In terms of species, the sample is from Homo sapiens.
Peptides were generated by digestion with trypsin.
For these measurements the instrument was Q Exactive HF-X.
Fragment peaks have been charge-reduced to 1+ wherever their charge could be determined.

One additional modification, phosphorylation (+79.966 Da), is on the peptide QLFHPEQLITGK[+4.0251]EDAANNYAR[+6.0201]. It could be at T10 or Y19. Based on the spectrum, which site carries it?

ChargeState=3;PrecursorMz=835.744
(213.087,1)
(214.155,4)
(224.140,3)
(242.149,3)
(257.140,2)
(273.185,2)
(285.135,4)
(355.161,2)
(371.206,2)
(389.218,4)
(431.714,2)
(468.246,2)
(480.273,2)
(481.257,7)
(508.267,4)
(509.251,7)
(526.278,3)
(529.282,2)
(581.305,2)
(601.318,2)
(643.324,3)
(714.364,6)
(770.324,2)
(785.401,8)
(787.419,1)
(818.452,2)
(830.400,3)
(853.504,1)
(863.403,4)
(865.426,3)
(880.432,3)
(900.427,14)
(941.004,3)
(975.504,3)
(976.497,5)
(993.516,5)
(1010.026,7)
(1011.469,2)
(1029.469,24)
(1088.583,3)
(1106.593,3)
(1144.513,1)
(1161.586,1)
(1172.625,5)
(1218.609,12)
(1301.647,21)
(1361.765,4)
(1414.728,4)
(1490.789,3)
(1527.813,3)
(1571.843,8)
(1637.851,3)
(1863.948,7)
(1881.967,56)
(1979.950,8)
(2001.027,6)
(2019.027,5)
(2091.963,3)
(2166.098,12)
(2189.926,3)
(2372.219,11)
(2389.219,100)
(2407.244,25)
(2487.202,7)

Supporting ion data: y8 at 900.427, y9 at 1029.469 and y11 at 1218.609. Fit: T10, not Y19. It is on T10, making the peptide QLFHPEQLIT[+79.9663]GK[+4.0251]EDAANNYAR[+6.0201].

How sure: 99%
Ion assignments: y17-H3PO4 1881.967 | y9 1029.469 | y12-H3PO4 1301.647 | y8 900.427 | y19-H3PO4 2166.098 | y11 1218.609 | y17 1979.950 | y7 785.401 | b4-NH3 509.251 | y18-H3PO4++ 1010.026 | y6 714.364 | b8-NH3 976.497 | b8 993.516 | y18-H3PO4 2019.027 | a2 214.155 | y13-H3PO4 1414.728 | b7-NH3 863.403 | internal-FH 285.135 | b3 389.218 | b4-H2O 508.267 | y5 643.324 | b2 242.149 | b9-H2O 1088.583 | b8-H2O 975.504 | b9 1106.593 | b7 880.432 | y14-H3PO4 1527.813 | b4 526.278 | b2-H2O 224.140 | internal-PEQ 355.161 | y10++ 581.305 | b3-H2O 371.206 | internal-FH-CO 257.140 | b7-H2O++ 431.714 | y9-H2O 1011.469 | internal-PEQL 468.246 | y4 529.282 | y10 1161.586